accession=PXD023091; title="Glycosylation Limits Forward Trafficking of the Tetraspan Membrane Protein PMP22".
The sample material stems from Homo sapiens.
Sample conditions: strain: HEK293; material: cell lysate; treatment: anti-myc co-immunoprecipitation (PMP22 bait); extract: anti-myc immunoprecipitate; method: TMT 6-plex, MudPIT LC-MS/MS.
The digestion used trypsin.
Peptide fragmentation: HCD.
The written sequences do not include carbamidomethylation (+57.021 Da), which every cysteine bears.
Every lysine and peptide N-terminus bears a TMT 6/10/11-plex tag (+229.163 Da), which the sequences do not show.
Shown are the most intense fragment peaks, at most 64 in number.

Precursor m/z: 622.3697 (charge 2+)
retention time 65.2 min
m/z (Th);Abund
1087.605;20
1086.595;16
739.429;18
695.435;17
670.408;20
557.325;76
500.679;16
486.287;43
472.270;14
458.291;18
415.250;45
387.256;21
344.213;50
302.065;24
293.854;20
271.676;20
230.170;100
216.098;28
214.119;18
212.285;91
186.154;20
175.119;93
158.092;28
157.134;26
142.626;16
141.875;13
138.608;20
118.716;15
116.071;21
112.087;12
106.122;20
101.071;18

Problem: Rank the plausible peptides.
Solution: NAAALSQALR, 0.99

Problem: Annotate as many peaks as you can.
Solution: immonium Q = 101.071, immonium R-NH3 = 112.087, y1-NH3 = 158.092, y1 = 175.119, int(AAA) = 214.119, int(SQ) = 216.098, whole tag = 230.170, b1 = 344.213, a2 = 387.256, b2 = 415.250, a3 = 458.291, b3 = 486.287, b4 = 557.325, b5 = 670.408, b6-H2O = 739.429